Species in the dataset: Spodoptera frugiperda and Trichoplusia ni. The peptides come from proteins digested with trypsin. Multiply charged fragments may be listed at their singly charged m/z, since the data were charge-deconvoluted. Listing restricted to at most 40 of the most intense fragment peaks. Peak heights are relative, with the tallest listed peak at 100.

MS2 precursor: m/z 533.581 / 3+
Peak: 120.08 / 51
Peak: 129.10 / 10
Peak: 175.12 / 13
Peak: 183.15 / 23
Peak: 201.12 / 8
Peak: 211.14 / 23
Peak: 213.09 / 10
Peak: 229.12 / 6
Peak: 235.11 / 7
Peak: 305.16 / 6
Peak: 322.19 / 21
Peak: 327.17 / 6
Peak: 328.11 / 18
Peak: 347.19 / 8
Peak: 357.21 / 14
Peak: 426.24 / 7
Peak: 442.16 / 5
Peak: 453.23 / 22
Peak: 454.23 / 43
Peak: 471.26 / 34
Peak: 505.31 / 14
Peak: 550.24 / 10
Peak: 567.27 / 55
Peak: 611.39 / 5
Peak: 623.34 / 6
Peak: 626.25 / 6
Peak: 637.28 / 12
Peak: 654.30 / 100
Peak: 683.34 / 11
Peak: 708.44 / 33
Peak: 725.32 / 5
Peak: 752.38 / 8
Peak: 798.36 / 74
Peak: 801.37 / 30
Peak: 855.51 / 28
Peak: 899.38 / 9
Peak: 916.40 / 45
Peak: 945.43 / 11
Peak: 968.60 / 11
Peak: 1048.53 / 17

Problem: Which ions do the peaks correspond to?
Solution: y1 +R = 175.12; y2 +F = 322.19; y3 +M = 453.23; y4 +N = 567.27; y5 +S = 654.30; y6 +F = 801.37; y7 +D = 916.40; b3 +KVE = 357.21; b4 +N = 471.26; b6 +PD = 683.34; b7 +D = 798.36; b8 +F = 945.43; y2-NH3 = 305.16; y4-NH3 = 550.24; y5-NH3 = 637.28; b2-NH3 = 211.14; b4-NH3 = 454.23; int. VE-CO = 201.12; int. PD = 213.09; int. VE = 229.12; int. FS = 235.11; int. PDD = 328.11; int. NPDD = 442.16; immonium F = 120.08

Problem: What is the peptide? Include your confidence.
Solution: KVENPDDFSNMFR (0.99)

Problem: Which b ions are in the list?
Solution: b3, b4, b6, b7 and b8.

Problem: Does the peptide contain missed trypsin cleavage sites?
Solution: 1 (after K1).

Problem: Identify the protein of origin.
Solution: Acetyl-CoA carboxylase isoform X1 (LOC113498903, A0A7E5W2N9, Trichoplusia ni), residues 351 to 363; it is shared, with other genes numbering 1.